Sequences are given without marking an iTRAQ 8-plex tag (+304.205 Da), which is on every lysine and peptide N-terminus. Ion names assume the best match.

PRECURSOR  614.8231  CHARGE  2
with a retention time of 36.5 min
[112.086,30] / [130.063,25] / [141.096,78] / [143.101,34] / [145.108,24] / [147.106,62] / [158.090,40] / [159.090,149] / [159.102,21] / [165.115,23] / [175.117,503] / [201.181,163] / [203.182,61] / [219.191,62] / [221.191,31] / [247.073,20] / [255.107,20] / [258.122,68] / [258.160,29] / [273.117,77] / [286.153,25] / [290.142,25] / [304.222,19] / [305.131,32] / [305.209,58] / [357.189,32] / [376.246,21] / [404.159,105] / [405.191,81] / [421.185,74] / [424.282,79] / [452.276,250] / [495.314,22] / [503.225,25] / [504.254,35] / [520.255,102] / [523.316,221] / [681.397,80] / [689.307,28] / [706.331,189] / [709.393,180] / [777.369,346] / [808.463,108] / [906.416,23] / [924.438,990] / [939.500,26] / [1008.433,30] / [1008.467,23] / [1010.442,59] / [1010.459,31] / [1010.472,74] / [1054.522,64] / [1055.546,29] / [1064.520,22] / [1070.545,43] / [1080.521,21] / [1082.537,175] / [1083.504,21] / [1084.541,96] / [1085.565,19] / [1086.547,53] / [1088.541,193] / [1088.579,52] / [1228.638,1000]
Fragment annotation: [(1228.638, "parent+"), (175.117, "y1+"), (777.369, "y6+"), (452.276, "b1+"), (523.316, "b2+"), (706.331, "y5+"), (709.393, "b3+"), (159.090, "Imm-W"), (808.463, "b4+"), (404.159, "y3-NH3+"), (520.255, "y4+"), (681.397, "a3+"), (424.282, "a1+"), (273.117, "y2-NH3+"), (421.185, "y3+"), (258.122, "AW internal"), (1054.522, "b6+"), (305.209, "whole tag"), (158.090, "y1-NH3+"), (357.189, "AWV internal"), (112.086, "Imm-R-NH3"), (258.160, "WV-CO internal"), (689.307, "y5-NH3+"), (939.500, "b5+"), (286.153, "WV internal"), (290.142, "y2+"), (503.225, "y4-NH3+"), (495.314, "a2+"), (247.073, "MD internal")]
Interpretation: FAWVMDR
Probability correct: 0.99
Other contenders: n/a
Modified residues: only the fixed ones; Chemical formula: C50[13C]7H85N14[15N]O13S; Calculated mass: 1227.6377 Da; Bonds covered: 6 of 6; From protein: Elongation factor 1-alpha (tuf, A0A097QW59); Position in protein: 54-60; Protein's organism: Thermococcus eurythermalis; Measured neutral mass: 1227.632 Da; Order not fixed by the main ion series: none

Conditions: Source species: Thermococcus eurythermalis. Cleavage enzyme: trypsin. Which instrument? TripleTOF 5600.